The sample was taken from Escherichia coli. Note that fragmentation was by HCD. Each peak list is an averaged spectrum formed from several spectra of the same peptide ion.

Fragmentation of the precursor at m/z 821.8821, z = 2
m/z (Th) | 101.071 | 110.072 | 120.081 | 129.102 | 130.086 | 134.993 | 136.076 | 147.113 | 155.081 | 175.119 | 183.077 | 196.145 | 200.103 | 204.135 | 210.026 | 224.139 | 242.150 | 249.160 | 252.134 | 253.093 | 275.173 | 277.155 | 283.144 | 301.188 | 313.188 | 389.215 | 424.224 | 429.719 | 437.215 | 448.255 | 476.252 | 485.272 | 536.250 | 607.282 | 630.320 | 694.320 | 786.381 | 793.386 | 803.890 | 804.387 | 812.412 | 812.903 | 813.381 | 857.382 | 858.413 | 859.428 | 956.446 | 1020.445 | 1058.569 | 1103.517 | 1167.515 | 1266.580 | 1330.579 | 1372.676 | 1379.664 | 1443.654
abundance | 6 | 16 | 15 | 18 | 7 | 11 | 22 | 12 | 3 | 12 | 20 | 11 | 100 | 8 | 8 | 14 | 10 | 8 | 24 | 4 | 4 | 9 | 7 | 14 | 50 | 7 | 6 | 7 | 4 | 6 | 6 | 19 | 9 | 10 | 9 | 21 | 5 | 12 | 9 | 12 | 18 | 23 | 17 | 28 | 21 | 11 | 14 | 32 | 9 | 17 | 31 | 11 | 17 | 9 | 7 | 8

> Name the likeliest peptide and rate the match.
AQLYFYYSAM(ox)NAGK
Estimated confidence: secure
Close rivals: nothing close

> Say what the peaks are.
b(2) 200.103, b(3) 313.188, y(9) 1020.445, y(10) 1167.515, y(8) 857.382, Y immonium 136.076, y(7) 694.320, b(2)-NH3 183.077, y(1)-H2O 129.102, y(11) 1330.579, y(10)-CH4SO 1103.517, F immonium 120.081, y(9)-CH4SO 956.446, y(8)-CH4SO 793.386, y(1) 147.113, y(11)-CH4SO 1266.580, int. QL 242.150, y(6) 607.282, y(7)-CH4SO 630.320, y(5) 536.250, int. LY 277.155, y(12) 1443.654, int. LY-CO 249.160, y(2) 204.135, y(4) 389.215, y(1)-NH3 130.086, y(12)-CH4SO 1379.664, b(4) 476.252, int. LYF 424.224, a(4) 448.255, Q immonium 101.071, b(6) 786.381, y(3) 275.173

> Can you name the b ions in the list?
b2, b3, b4 and b6.

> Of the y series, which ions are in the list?
y1, y2, y3, y4, y5, y6, y7, y8, y9, y10, y11 and y12.

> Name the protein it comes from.
Thymidine kinase (tdk, P23331), residues 2 to 15.